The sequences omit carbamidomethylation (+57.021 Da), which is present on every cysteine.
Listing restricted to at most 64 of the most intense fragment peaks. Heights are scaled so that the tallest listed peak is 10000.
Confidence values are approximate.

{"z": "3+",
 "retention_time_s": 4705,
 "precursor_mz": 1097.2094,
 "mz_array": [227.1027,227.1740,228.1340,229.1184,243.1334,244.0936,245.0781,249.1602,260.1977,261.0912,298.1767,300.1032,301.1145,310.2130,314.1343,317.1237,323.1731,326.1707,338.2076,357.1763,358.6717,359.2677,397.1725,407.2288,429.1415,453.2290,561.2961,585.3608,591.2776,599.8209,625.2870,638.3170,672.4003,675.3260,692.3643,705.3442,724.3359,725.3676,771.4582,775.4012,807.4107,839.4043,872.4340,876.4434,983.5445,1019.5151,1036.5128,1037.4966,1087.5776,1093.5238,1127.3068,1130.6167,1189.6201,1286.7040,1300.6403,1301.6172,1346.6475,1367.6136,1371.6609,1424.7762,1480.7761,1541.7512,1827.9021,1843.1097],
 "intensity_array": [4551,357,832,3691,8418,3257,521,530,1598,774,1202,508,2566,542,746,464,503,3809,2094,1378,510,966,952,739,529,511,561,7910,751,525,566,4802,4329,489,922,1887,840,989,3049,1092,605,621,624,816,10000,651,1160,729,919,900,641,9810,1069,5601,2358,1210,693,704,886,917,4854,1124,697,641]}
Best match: EILDQGMESDGFIFNLGHGVFPDVSPEVLK
Conf.: good
Could also be: -
Molecular formula: C149H225N35O47S
Explained intensity: 72%
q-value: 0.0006
Order not shown by the fragments: E1-I2, L3-L16, G17-H18, G19-V20, P22-D23, P26-E27, L29-K30
Explained peaks: 260.1977 y2 | 359.2677 y3 | 585.3608 y5 | 672.4003 y6 | 771.4582 y7 | 983.5445 y9 | 1130.6167 y10 | 1286.7040 y12 | 1480.7761 y14 | 243.1334 b2 | 338.2076 b3-18 | 453.2290 b4-18 | 638.3170 b6-18 | 227.1027 internal PE | 227.1740 internal IL | 228.1340 internal NL | 229.1184 internal LD | 244.0936 internal DQ | 261.0912 internal ME | 301.1145 internal DQG | 314.1343 internal SPE | 326.1707 internal PEV | 357.1763 internal LDQ | 625.2870 internal PDVSPE

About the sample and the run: Recorded for this sample: organism: Bacillus sp. Protein cleavage by trypsin.